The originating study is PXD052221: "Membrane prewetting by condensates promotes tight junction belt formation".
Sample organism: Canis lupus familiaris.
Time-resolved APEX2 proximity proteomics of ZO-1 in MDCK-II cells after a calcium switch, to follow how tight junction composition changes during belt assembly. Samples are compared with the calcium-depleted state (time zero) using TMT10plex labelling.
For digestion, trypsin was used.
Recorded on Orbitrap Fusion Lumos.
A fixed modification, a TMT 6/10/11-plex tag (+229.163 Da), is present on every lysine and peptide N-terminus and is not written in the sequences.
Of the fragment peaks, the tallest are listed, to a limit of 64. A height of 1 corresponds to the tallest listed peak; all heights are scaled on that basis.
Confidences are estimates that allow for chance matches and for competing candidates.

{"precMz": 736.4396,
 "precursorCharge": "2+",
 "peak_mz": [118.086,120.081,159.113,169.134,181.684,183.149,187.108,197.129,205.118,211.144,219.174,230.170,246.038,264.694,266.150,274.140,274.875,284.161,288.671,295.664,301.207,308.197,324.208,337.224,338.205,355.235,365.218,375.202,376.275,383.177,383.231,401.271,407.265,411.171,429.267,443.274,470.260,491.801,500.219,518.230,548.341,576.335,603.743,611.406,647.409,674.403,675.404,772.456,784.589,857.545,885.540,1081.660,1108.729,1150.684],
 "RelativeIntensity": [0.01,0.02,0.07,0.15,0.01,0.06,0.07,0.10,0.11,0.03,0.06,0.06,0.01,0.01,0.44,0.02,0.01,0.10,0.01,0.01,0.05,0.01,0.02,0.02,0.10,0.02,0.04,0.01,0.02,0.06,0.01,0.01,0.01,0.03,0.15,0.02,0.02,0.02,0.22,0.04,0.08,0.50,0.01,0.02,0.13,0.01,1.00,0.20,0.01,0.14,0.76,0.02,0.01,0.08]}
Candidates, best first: {"AQFVPLPVSVSV": 0.99}
Molecular formula: C67[13C]4H115N14[15N]O18
Theoretical neutral mass: 1470.8649 Da
Error: -0.2 ppm
Share of listed intensity explained: 83%
Bond coverage: 9 of 11
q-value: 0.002
Taxon: Bos taurus
Precursor neutral mass: 1470.865 Da
Termini: one end was not made by the enzyme
Order not shown by the fragments: P7-V8, S9-V10
Assigned peaks: 675.404 = b4, 885.540 = b6, 576.335 = b3, 266.150 = internal PVS-H2O, 772.456 = b5, 169.134 = internal VP-CO, 429.267 = b2, 857.545 = a6, 647.409 = a4, 205.118 = y2, 284.161 = internal PVS, 197.129 = internal VP, 548.341 = a3, 1150.684 = b9-H2O, 187.108 = y2-H2O, 230.170 = intact tag, 183.149 = internal PL-CO, 301.207 = b1, 211.144 = internal PL, 1081.660 = b8, 274.140 = internal SVS, 470.260 = internal PVSVS, 120.081 = immonium F, 401.271 = a2, 407.265 = internal VPLP, 375.202 = internal QFV, 308.197 = internal PLP, 383.231 = internal PVSV, 118.086 = y1